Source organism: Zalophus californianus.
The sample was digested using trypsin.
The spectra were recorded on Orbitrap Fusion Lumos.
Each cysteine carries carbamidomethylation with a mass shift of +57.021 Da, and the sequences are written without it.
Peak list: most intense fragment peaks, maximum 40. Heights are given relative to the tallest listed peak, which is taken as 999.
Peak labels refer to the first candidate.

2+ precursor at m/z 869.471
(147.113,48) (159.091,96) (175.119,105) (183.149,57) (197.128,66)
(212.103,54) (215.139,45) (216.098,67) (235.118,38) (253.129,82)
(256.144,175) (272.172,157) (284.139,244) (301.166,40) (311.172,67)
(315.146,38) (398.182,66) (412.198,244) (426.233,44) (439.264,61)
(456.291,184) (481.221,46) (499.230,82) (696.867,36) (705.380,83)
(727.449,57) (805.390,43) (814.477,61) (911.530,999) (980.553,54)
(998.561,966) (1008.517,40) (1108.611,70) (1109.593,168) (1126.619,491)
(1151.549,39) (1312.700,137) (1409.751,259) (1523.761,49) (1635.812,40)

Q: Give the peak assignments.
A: y1 +R 175.12, y4 +PAL 456.29, y7 +GTL 727.45, y8 +S 814.48, y9 +P 911.53, y10 +S 998.56, y11 +Q 1126.62, y12 +W 1312.70, y13 +P 1409.75, y13^2 705.38, b2 +IT 215.14, b4 +NP 426.23, y4-NH3 439.26, y10-H2O 980.55, y11-H2O 1108.61, y11-NH3 1109.59, y13-NH3^2 696.87, b2-H2O 197.13, b3-H2O 311.17, b11-H2O 1151.55, internal-NP 212.10, internal-TN 216.10, internal-PW-CO 256.14, internal-PW 284.14, internal-WQ 315.15, internal-NPW 398.18, internal-PWQ 412.20, internal-TNPW 499.23, imm(W) 159.09

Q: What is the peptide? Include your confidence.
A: ITNPWQSPSGTLPALR, confident

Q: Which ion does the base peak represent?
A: m/z 911.530 is due to y9, that is, the last 9 residues (PSGTLPALR), charge 1+.